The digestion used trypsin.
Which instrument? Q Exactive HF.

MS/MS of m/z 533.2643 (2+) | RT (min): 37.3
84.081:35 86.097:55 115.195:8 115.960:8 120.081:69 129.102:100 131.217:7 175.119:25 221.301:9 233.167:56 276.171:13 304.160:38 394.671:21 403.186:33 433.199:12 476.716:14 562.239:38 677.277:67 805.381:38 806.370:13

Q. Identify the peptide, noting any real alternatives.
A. LFKDEEER (near certain)

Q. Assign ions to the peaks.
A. 120.081 is immonium F; 677.277 is y5; 233.167 is a2; 86.097 is immonium L/I; 562.239 is y4; 304.160 is y2; 805.381 is y6; 84.081 is immonium K-NH3; 403.186 is y6 2+; 175.119 is y1; 394.671 is y6-NH3 2+; 476.716 is y7 2+; 276.171 is internal FK; 433.199 is y3